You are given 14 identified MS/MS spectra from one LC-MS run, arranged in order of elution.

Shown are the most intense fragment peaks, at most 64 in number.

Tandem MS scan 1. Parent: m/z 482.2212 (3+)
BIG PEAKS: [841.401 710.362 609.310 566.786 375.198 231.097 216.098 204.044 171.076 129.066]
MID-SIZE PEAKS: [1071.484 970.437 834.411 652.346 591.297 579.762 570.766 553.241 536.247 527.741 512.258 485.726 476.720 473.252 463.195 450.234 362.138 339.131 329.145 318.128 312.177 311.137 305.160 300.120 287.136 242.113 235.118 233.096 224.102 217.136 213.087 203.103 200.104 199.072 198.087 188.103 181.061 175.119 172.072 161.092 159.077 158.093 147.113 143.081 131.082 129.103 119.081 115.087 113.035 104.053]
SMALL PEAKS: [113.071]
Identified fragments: {"y1 +K": 147.11, "y2^2+ +N": 131.08, "y4 +GG": 375.20, "y4^2+": 188.10, "y5 +H": 512.26, "y6 +P": 609.31, "y6^2+": 305.16, "y7 +T": 710.36, "y8 +M": 841.40, "y9 +E": 970.44, "y9^2+": 485.73, "y10 +T": 1071.48, "y10^2+": 536.25, "y11^2+ +S": 579.76, "b2 +TN": 216.10, "b3 +A": 287.14, "y1-H2O": 129.10, "y9-H2O^2+": 476.72, "y10-NH3^2+": 527.74, "y11-H2O^2+": 570.77, "b2-H2O": 198.09, "b2-NH3": 199.07, "internal AS": 159.08, "internal GN": 172.07, "internal TE-CO": 203.10, "internal TE-H2O": 213.09, "internal TE": 231.10, "internal MT": 233.10, "internal PH": 235.12, "internal STE-H2O": 300.12, "internal STE": 318.13, "internal TEM": 362.14, "immonium M": 104.05}
Candidate sequences: {"TNASTEMTPHGGNK": "99%"}
Matched intensity: 64%
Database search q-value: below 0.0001

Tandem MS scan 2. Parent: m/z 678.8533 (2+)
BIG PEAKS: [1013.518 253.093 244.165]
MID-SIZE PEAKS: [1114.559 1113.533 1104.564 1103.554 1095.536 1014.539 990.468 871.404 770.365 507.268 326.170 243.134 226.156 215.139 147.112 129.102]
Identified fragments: {"y1 +K": 147.11, "y2 +P": 244.17, "y9": 1013.52, "y9^2+": 507.27, "y10 +T": 1114.56, "b2 +EL": 243.13, "b10": 1113.53, "y1-H2O": 129.10, "y2-H2O": 226.16, "b3-H2O": 326.17, "b10-H2O": 1095.54, "a2": 215.14}
Candidate sequences: {"ELTPVDTNKDPK": "90%"}
Matched intensity: 72%
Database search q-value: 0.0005

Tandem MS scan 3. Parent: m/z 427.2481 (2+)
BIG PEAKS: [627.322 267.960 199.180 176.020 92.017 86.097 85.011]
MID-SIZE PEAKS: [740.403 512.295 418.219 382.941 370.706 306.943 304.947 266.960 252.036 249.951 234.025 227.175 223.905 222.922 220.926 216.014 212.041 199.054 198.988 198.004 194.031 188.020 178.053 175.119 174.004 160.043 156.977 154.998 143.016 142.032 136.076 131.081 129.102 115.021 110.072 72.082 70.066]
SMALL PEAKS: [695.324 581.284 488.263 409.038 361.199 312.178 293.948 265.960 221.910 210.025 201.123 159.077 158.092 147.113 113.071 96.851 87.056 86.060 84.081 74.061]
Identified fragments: {"y1 +R": 175.12, "y2 +H": 312.18, "y4 +SL": 512.30, "y5 +D": 627.32, "y6 +L": 740.40, "y6^2+": 370.71, "b2 +LL": 227.18, "y1-NH3": 158.09, "a2": 199.18, "immonium L/I": 86.10, "immonium H": 110.07}
Candidate sequences: {"LLDSLHR": "99%"}
Matched intensity: 29%
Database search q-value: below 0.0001

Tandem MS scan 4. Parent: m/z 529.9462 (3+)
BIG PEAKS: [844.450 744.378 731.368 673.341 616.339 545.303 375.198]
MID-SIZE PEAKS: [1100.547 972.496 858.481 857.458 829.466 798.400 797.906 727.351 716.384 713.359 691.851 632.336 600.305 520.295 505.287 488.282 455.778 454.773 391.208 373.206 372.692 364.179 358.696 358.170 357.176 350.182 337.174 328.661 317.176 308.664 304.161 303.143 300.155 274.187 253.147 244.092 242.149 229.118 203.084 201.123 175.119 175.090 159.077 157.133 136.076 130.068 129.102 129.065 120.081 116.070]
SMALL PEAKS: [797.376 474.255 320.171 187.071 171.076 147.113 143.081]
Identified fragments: {"y1 +R": 175.12, "y2 +E": 304.16, "y3 +A": 375.20, "y4 +L": 488.28, "y5 +G": 545.30, "y6 +A": 616.34, "y7 +D": 731.37, "y8 +L": 844.45, "b2 +YR": 320.17, "b3 +A": 391.21, "b5^2+ +PQ": 308.66, "b6 +G": 673.34, "b6^2+": 337.17, "b7 +A": 744.38, "b7^2+": 372.69, "b8 +L": 857.46, "b9 +D": 972.50, "b11 +AG": 1100.55, "y3-NH3": 358.17, "y7-H2O": 713.36, "b2-NH3": 303.14, "b6-NH3^2+": 328.66, "b7-NH3": 727.35, "b7-NH3^2+": 364.18, "a7": 716.38, "a8": 829.47, "internal GA": 129.07, "internal DA-CO": 159.08, "internal DA": 187.07, "internal LD-CO": 201.12, "internal LD": 229.12, "internal GAL": 242.15, "internal DAG": 244.09, "internal ALD": 300.16, "internal GALD": 357.18, "immonium Y": 136.08}
Candidate sequences: {"YRAPQGALDAGLAER": "99%"}
Matched intensity: 79%
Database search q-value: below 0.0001

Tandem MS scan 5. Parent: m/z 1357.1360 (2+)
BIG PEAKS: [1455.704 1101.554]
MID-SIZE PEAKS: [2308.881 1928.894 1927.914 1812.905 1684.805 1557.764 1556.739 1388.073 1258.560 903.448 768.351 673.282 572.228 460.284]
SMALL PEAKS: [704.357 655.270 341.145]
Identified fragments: {"y4": 460.28, "y6 +ED": 704.36, "y9 +GAA": 903.45, "y11 +PT": 1101.55, "y14 +PEQ": 1455.70, "y15 +T": 1556.74, "y16 +Q": 1684.81, "y17 +Q": 1812.91, "y18 +D": 1927.91, "b5": 572.23, "b6 +T": 673.28, "b11": 1258.56, "b6-H2O": 655.27, "b7-H2O": 768.35}
Candidate sequences: {"ADEQQTLDQQTPEQPTGAAEDLTAR": "90%"}
Matched intensity: 83%
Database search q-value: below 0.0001

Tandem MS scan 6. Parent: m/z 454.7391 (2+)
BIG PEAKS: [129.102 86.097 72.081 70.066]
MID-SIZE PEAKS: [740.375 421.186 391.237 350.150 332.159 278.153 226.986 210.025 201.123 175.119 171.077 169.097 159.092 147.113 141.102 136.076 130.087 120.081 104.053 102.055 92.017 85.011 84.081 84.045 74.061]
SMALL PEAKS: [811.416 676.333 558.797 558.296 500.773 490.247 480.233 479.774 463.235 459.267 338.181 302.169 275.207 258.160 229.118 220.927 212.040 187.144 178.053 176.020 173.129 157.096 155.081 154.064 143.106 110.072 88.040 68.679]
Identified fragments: {"y1 +K": 147.11, "y2 +M": 278.15, "y3 +L": 391.24, "y5 +YW": 740.38, "y6 +A": 811.42, "b2 +PA": 169.10, "b3 +Y": 332.16, "y1-H2O": 129.10, "y1-NH3": 130.09, "a2": 141.10, "internal YW": 350.15, "internal AYW": 421.19, "internal YWL": 463.24, "immonium P": 70.07, "immonium K-NH3": 84.08, "immonium L/I": 86.10, "immonium M": 104.05, "immonium Y": 136.08, "immonium W": 159.09}
Candidate sequences: {"PAYWLMK": "99%"}
Matched intensity: 58%
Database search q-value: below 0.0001

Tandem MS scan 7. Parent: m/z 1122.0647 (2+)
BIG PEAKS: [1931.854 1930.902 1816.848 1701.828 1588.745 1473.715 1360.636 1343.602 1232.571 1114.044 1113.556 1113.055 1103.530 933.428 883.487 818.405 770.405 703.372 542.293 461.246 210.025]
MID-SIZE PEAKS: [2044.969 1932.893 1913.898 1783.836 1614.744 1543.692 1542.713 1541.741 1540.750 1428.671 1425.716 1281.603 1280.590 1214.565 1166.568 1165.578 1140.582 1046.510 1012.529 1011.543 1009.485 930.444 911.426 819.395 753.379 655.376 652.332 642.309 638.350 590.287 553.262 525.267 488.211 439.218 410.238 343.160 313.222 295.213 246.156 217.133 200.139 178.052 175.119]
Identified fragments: {"y1 +R": 175.12, "y2 +A": 246.16, "y5 +GSA": 461.25, "y6 +E": 590.29, "y7 +L": 703.37, "y8 +D": 818.41, "y9 +D": 933.43, "y10 +L": 1046.51, "y11 +G": 1103.53, "y12 +E": 1232.57, "y13 +Q": 1360.64, "y14 +I": 1473.72, "y15 +D": 1588.75, "y16 +L": 1701.83, "y17 +D": 1816.85, "y18 +N": 1930.90, "b2 +KA": 200.14, "b3 +L": 313.22, "b5 +ND": 542.29, "b6 +L": 655.38, "b7 +D": 770.41, "b8 +I": 883.49, "b9 +Q": 1011.54, "b10 +E": 1140.58, "b13 +GLD": 1425.72, "b14 +D": 1540.75, "y12-H2O": 1214.57, "y13-NH3": 1343.60, "b3-H2O": 295.21, "b4-NH3": 410.24, "b5-NH3": 525.27, "b6-NH3": 638.35, "b7-NH3": 753.38, "p-H2O^2+": 1113.06, "p-NH3^2+": 1113.56, "internal LND": 343.16}
Candidate sequences: {"KALNDLDIQEGLDDLEGSAAR": "99%"}
Matched intensity: 74%
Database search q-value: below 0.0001

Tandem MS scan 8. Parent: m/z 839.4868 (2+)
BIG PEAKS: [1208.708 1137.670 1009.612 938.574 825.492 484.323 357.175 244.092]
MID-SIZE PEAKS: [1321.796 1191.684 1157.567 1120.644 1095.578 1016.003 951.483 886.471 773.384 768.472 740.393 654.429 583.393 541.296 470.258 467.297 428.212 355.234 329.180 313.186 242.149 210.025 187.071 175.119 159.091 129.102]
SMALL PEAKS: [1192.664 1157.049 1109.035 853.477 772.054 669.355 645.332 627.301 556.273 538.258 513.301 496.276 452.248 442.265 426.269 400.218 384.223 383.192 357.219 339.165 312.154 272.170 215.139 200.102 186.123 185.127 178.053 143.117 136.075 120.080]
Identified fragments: {"y1 +R": 175.12, "y4 +PLV": 484.32, "y5 +V": 583.39, "y6 +A": 654.43, "y7 +N": 768.47, "y8 +G": 825.49, "y9 +L": 938.57, "y10 +A": 1009.61, "y11 +Q": 1137.67, "y12 +A": 1208.71, "y13 +I": 1321.80, "b2 +DA": 187.07, "b3 +G": 244.09, "b4 +L": 357.18, "b5 +I": 470.26, "b6 +A": 541.30, "b7 +Q": 669.36, "b8 +A": 740.39, "b9 +L": 853.48, "b12 +GNA": 1095.58, "y4-NH3": 467.30, "y11-NH3": 1120.64, "y12-NH3": 1191.68, "b4-H2O": 339.17, "b5-H2O": 452.25, "a4": 329.18, "a5": 442.27, "a6": 513.30, "internal IA": 185.13, "internal AQ": 200.10, "internal AGL": 242.15, "internal IAQ": 313.19, "internal AGLI": 355.23, "internal IAQA": 384.22, "internal LIAQ": 426.27}
Candidate sequences: {"DAGLIAQALGNAVPLVR": "99%"}
Matched intensity: 85%
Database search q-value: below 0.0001

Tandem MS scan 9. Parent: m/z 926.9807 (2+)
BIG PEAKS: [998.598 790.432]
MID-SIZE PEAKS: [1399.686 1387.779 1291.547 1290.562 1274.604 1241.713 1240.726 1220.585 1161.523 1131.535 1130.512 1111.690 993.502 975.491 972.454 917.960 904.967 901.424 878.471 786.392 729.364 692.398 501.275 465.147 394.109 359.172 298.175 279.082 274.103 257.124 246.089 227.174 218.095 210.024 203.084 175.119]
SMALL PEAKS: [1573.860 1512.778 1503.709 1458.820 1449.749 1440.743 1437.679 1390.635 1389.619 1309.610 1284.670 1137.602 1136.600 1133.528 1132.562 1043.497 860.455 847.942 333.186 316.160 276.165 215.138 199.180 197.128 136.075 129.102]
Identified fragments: {"y1 +R": 175.12, "y3 +TG": 333.19, "y6 +LFV": 692.40, "y8 +GE": 878.47, "y9 +D": 993.50, "y14^2+": 790.43, "y15^2+ +D": 847.94, "b3 +TGD": 274.10, "b8": 860.46, "b9 +D": 975.49, "y3-NH3": 316.16, "y10-NH3": 1132.56, "y13-NH3": 1449.75, "p-H2O^2+": 917.96}
Candidate sequences: {"TGDLGFLRDGELFVTGR": "90%"}
Matched intensity: 34%
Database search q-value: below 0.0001

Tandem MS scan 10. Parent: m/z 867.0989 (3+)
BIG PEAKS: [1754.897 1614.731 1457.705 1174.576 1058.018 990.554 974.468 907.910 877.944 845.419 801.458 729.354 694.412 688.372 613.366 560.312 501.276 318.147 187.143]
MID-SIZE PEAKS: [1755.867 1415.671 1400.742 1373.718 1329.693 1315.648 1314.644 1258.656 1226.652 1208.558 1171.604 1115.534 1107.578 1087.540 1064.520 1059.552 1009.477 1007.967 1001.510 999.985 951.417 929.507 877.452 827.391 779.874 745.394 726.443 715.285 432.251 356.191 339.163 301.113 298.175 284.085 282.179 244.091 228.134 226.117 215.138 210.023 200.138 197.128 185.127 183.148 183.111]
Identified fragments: {"y7": 845.42, "y8 +E": 974.47, "y9 +I": 1087.54, "y10 +S": 1174.58, "y12 +PW": 1457.71, "y12^2+": 729.35, "y13^2+ +T": 779.87, "y15 +PV": 1754.90, "y15^2+": 877.94, "y17^2+ +ML": 999.99, "b2 +QV": 228.13, "b3 +Q": 356.19, "b3-NH3": 339.16, "b6-NH3": 715.29, "b7-H2O": 827.39, "a2": 200.14, "internal PVT": 298.18}
Candidate sequences: {"QVQMNMLPVTPWSIEGLEFSHR": "90%"}
Matched intensity: 29%
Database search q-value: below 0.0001

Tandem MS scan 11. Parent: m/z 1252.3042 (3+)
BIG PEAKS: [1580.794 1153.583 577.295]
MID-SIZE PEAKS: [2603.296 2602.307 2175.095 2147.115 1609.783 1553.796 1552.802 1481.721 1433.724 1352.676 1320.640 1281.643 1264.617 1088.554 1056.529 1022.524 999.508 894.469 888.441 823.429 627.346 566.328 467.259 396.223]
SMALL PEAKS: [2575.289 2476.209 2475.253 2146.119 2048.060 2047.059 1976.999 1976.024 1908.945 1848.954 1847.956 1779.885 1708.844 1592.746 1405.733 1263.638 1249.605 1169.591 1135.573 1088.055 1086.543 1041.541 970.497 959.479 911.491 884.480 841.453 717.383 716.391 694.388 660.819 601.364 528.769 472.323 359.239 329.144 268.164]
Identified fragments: {"y3 +LAR": 359.24, "y4 +L": 472.32, "y5 +E": 601.36, "y6 +D": 716.39, "y8 +GD": 888.44, "y9 +A": 959.48, "y10 +P": 1056.53, "y10^2+": 528.77, "y11 +P": 1153.58, "y11^2+": 577.30, "y12 +Q": 1281.64, "y13 +A": 1352.68, "y14 +E": 1481.72, "y15 +Q": 1609.78, "y16 +V": 1708.84, "y17 +A": 1779.89, "y21": 2175.10, "y21^2+": 1088.06, "b5": 627.35, "b8 +GSL": 884.48, "b9 +D": 999.51, "b10 +S": 1086.54, "b11 +Y": 1249.61, "b12 +A": 1320.64, "b12^2+": 660.82, "b13 +L": 1433.72, "b14 +F": 1580.79, "b17 +PGL": 1847.96, "b18 +Q": 1976.02, "b19 +A": 2047.06, "b20 +V": 2146.12, "b24": 2602.31, "y11-H2O": 1135.57, "y12-H2O": 1263.64, "y12-NH3": 1264.62, "y15-NH3": 1592.75, "a13": 1405.73, "a14": 1552.80, "internal PGL": 268.16, "internal QEA": 329.14, "internal PGLQ": 396.22, "internal PGLQA": 467.26, "internal PGLQAV": 566.33, "y21^2+ isotope": 1088.55, "a14 isotope": 1553.80, "b17 isotope": 1848.95, "b19 isotope": 2048.06, "b20 isotope": 2147.12, "b24 isotope": 2603.30}
Candidate sequences: {"LRLEDGSLDSYALFPGLQAVQEAQPPAGDDELLAR": "99%"}
Matched intensity: 88%
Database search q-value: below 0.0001

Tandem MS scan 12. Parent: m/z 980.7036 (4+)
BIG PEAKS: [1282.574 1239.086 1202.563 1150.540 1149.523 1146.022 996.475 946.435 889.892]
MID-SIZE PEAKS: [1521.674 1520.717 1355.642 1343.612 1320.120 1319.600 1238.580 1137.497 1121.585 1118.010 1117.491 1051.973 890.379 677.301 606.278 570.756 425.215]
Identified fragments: {"y3 +YSR": 425.22, "y5 +HD": 677.30, "y9": 1149.52, "y11 +GH": 1343.61, "y14^2+ +C[Carbamidomethyl]FQ": 889.89, "y15^2+ +L": 946.44, "y19^2+": 1146.02, "y20^2+ +I": 1202.56, "y22^2+ +YA": 1319.60, "y26^2+": 1520.72, "b12": 1282.57, "y19-NH3^2+": 1137.50}
Candidate sequences: {"VIASSDFC[Carbamidomethyl]PYAAYAIGDQVLC[Carbamidomethyl]FQGHPEFVHDYSR": "90%"}
Matched intensity: 64%
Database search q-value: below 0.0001

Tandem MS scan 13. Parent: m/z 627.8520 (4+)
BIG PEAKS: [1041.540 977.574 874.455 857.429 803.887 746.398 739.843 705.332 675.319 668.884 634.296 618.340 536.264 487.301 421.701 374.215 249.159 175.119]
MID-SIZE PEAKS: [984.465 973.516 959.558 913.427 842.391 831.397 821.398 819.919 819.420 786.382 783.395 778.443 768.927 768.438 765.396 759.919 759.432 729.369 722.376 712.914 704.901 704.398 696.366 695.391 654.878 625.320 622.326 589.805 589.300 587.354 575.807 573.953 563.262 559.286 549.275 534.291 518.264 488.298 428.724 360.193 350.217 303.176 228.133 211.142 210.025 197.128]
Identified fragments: {"y1 +R": 175.12, "y2 +Q": 303.18, "y3 +A": 374.22, "y4 +L": 487.30, "y5 +M": 618.34, "y6 +Q": 746.40, "y7 +Q": 874.46, "y8 +V": 973.52, "b3 +LVH": 350.22, "b9": 977.57, "b11^2+ +PV": 587.35, "b12^2+ +Y": 668.88, "b13^2+ +A": 704.40, "b14^2+ +Q": 768.44, "y6-NH3": 729.37, "y7-NH3": 857.43, "b5-H2O": 518.26, "b9-H2O": 959.56, "b13-H2O^2+": 695.39, "b14-H2O^2+": 759.43, "b14-NH3^2+": 759.92, "internal VP": 197.13, "internal QV": 228.13, "internal PVY": 360.19, "internal PVYAQ": 559.29, "b13^2+ isotope": 704.90}
Candidate sequences: {"LVHADKLTVPVYAQVQQMLAQR": "99%"}
Matched intensity: 46%
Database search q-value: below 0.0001
Another precursor seems to contribute: YLKEHDLAAHAAAMGER/3 at m/z 628.31, with b4 534.29, y5 563.26, y6 634.30, y7 705.33, b6 786.38, y8 842.39, y9 913.43, y10 984.47, b9 1041.54

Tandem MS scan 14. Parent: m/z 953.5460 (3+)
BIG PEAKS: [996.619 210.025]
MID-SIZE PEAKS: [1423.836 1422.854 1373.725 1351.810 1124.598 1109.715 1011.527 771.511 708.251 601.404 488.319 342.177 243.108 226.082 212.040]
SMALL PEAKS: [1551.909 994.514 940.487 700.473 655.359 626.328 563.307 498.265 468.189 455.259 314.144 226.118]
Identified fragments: {"y4": 488.32, "y5 +L": 601.40, "y6 +V": 700.47, "y7 +A": 771.51, "y9 +PQ": 996.62, "y10 +L": 1109.72, "y12 +NQ": 1351.81, "y13 +A": 1422.85, "b2 +NQ": 243.11, "b3 +V": 342.18, "b4 +L": 455.26, "b9": 940.49, "b10 +A": 1011.53, "b11 +I": 1124.60, "b2-NH3": 226.08, "b10-NH3": 994.51, "internal PQ": 226.12, "internal QAN": 314.14}
Candidate sequences: {"NQVLQQAGTAILAQANQLPQAVLSLLR": "99%"}
Matched intensity: 74%
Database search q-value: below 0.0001

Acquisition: The biological material was derived from Pseudomonas aeruginosa PAO1. Recorded for this sample: strain: PAO1; material: cell lysate; medium: iron-starvation medium. The digestion used trypsin. Spectra were acquired on Q Exactive.